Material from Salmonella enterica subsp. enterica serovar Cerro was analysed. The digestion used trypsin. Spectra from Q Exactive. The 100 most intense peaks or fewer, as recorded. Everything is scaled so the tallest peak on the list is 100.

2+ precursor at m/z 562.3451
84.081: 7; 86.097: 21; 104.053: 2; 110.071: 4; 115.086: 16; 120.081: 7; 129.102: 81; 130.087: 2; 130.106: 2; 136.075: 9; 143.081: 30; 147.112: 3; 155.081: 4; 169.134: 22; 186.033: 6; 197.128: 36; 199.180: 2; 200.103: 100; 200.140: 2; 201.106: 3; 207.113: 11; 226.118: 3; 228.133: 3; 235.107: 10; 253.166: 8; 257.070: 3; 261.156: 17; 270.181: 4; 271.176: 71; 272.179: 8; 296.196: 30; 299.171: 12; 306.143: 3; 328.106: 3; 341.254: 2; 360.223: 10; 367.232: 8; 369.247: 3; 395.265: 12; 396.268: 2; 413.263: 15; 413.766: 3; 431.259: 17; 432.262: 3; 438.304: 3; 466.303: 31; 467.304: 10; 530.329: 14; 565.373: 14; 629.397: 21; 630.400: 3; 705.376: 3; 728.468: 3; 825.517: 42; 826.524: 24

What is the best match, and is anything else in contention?
AAGVPVVVAVNK
Assignment confidence: 99%

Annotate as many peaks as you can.
imm K-NH3 at 84.081 | a2 at 115.086 | y1-H2O at 129.102 | y1-NH3 at 130.087 | y1-H2O isotope at 130.106 | b2 at 143.081 | y1 at 147.112 | int. VP-CO at 169.134 | int. VP at 197.128 | b3 at 200.103 | b3 isotope at 201.106 | int. AGV at 228.133 | y2 at 261.156 | int. VVA at 270.181 | a4 at 271.176 | a4 isotope at 272.179 | int. VPV at 296.196 | b4 at 299.171 | y3 at 360.223 | int. VVVA at 369.247 | int. VPVV at 395.265 | int. VPVV isotope at 396.268 | y8 2+ at 413.263 | y8 2+ isotope at 413.766 | y4 at 431.259 | y4 isotope at 432.262 | int. PVVVA at 466.303 | int. PVVVA isotope at 467.304 | y5 at 530.329 | int. PVVVAV at 565.373 | y6 at 629.397 | y6 isotope at 630.400 | y7 at 728.468 | y8 at 825.517 | y8 isotope at 826.524

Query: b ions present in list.
b2, b3 and b4.

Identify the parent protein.
Translation initiation factor IF-2 (infB, Q9ZF31, Salmonella typhimurium), residues 490 to 501; number of other genes with the same peptide: 5.

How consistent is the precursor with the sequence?
Calculated m/z 562.3453 implies an error of -0.4 ppm.

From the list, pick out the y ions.
y1, y2, y3, y4, y5, y6, y7 and y8.